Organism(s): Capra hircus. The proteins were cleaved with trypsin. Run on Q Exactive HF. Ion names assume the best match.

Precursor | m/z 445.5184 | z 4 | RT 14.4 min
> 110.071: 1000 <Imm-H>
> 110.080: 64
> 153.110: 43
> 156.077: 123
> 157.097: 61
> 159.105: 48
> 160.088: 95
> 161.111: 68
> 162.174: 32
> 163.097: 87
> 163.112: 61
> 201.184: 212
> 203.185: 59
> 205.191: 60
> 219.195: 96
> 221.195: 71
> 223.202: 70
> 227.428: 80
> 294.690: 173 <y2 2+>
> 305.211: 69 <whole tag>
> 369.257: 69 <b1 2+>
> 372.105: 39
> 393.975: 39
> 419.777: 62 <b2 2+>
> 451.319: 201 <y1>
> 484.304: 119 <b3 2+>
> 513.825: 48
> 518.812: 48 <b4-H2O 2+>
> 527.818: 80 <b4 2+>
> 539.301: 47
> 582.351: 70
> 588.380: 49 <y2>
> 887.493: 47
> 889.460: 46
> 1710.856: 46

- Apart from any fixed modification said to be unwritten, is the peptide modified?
  Yes, report an iTRAQ 8-plex tag on the N-terminus, an iTRAQ 8-plex tag on K1 and an iTRAQ 8-plex tag on K7.

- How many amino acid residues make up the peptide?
  7 residues.

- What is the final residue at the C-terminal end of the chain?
  Lysine [K].

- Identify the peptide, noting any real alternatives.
  #1 [+304.2054]-K[+304.2054]TESHHK[+304.2054] (very high, 99%)